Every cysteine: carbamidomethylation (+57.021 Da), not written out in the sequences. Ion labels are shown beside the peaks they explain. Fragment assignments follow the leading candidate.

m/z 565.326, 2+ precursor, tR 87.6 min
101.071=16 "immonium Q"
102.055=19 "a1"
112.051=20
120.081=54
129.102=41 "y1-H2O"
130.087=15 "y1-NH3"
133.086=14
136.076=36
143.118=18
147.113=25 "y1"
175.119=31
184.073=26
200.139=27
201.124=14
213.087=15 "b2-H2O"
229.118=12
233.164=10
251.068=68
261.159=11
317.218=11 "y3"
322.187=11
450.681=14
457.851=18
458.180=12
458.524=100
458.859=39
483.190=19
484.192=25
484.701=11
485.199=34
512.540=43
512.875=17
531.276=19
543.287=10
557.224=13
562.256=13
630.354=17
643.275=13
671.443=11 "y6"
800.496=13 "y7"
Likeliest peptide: ETVELQIGLK
Confidence in the match: very likely
Modified residues: none | Theoretical neutral mass: 1128.6390 Da | Explained intensity: 18% | Backbone bonds with an ion: 4 of 9 | Protein: Ribosomal protein (D9Q98_006730, A9XHZ2) | Residues whose order the peaks leave open: E1-V3, L5-I7, G8-L9

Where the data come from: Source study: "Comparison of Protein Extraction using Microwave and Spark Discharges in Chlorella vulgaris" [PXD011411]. In terms of species, the sample is from Chlorella vulgaris. Experimental condition: material: whole cells; treatment: spark discharge; extract: pellet; time: directly processed. The proteins had been digested by trypsin. MS instrument: Q Exactive | fragmentation: HCD.